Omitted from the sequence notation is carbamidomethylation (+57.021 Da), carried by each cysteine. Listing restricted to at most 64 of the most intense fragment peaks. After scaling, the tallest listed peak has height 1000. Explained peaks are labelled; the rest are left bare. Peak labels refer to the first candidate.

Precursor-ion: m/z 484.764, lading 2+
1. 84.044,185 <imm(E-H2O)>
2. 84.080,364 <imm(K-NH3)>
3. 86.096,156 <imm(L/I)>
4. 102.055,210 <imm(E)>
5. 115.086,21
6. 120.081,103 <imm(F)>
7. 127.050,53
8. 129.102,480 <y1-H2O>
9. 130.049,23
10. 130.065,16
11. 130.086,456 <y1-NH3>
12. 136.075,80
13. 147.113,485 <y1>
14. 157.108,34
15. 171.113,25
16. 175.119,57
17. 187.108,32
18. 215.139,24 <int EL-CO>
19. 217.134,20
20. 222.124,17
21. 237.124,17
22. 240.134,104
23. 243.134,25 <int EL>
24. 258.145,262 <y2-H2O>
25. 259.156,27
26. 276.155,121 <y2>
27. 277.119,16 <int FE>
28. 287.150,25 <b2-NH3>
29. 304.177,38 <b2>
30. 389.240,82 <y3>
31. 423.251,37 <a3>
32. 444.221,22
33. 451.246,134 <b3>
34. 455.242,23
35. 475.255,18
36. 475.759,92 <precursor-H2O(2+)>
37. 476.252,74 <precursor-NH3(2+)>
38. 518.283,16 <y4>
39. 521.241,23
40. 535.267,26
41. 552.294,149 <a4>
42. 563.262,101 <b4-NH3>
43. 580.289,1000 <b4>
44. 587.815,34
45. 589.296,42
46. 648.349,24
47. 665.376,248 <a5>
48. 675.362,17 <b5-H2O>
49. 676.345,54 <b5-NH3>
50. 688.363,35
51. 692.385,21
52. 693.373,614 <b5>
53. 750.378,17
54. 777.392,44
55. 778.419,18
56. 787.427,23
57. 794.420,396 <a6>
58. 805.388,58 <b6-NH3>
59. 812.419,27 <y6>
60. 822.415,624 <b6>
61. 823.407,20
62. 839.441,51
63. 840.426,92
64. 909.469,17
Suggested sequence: RFFELEK, 99%
Theoretical neutral mass: 967.5127 Da
Share of listed intensity explained: 86%
Cleavages seen: 6 of 6
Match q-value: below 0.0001
Protein's organism: Pisum sativum
Measured neutral mass: 967.513 Da
Order taken from the database: none

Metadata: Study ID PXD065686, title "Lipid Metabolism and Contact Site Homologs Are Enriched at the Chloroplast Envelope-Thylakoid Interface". The sample is from Lathyrus oleraceus. For digestion, trypsin was used. For these measurements the instrument was Orbitrap Eclipse.